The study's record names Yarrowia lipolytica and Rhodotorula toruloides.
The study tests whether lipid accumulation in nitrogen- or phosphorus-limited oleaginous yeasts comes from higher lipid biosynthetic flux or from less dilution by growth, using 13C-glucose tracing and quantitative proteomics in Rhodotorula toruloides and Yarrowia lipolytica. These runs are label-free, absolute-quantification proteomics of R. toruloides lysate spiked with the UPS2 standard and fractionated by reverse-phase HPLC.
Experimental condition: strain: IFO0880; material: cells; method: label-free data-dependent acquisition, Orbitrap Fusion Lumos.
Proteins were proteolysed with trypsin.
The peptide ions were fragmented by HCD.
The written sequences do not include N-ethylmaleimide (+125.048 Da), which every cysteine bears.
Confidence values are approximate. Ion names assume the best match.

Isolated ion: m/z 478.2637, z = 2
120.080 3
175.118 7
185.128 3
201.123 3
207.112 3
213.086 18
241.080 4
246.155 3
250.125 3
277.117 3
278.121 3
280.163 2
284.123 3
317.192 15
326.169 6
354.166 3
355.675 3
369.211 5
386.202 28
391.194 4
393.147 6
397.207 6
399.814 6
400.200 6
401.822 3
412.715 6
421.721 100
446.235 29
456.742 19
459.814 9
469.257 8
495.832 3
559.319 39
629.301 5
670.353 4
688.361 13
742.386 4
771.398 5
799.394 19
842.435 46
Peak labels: 175.118 y1 +R, 446.235 y4 +SPS, 559.319 y5 +L, 280.163 y5++, 688.361 y6 +E, 842.435 y8 +GP, 421.721 y8++, 397.207 b4, 670.353 y6-H2O, 412.715 y8-H2O++, 369.211 a4, 469.257 precursor-H2O++, 201.123 int. LS, 284.123 int. GPE
Candidate: IGPELSPSR
Conf.: 60%
Not ruled out: IGEPLSPSR, 10%
The peaks leave doubt about the order of one residue pair.
Precursor neutral mass: 954.513 Da